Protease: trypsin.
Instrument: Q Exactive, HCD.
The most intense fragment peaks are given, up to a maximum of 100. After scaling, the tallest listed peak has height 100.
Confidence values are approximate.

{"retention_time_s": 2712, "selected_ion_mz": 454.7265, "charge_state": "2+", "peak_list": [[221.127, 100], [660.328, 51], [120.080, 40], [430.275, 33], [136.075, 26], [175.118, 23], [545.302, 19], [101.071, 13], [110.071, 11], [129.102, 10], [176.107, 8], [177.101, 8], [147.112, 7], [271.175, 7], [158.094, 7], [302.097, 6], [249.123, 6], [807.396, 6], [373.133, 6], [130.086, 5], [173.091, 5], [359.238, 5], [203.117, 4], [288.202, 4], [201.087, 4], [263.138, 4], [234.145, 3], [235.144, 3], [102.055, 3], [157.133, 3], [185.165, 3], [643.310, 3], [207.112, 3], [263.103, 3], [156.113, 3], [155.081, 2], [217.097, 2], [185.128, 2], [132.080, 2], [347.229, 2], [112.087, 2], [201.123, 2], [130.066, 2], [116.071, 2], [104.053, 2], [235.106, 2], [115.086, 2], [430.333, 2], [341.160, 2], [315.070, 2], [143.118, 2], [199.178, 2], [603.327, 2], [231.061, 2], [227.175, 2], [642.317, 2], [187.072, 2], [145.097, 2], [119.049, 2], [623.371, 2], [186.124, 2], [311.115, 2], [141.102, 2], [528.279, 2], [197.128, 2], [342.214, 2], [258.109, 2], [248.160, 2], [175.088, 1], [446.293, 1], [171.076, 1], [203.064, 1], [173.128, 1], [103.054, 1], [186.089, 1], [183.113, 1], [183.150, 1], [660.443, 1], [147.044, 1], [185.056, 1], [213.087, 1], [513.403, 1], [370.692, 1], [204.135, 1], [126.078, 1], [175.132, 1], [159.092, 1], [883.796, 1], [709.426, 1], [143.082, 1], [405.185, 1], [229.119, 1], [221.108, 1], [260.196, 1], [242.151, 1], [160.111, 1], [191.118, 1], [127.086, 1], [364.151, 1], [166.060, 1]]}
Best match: TFDDAALR
Confidence in the match: confident
Mods: none
Elemental formula: C39H61N11O14
Precursor mass error: -1.6 ppm
Backbone bonds with an ion: 7 of 7
Source protein: Fatty acid synthase subunit beta (DASC09_062620, A0AAV5QXV4)
Location: 1884-1891
Residues whose order the peaks leave open: none
Fragment assignments: {"y1": 175.118, "y2": 288.202, "y3": 359.238, "y4": 430.275, "y5": 545.302, "y6": 660.328, "y7": 807.396, "b2": 249.123, "b3": 364.151, "y1-17": 158.094, "y2-17": 271.175, "y3-17": 342.214, "y5-17": 528.279, "y6-18": 642.317, "a2": 221.127, "int. AA-28": 115.086, "int. AA": 143.082, "int. AL-28": 157.133, "int. AL": 185.128, "int. DA": 187.072, "int. DD-28": 203.064, "int. DD": 231.061, "int. FD-28": 235.106, "int. DAA": 258.109, "int. FD": 263.103, "int. DDA": 302.097, "int. DDAA": 373.133, "imm R-17": 112.087, "imm F": 120.080}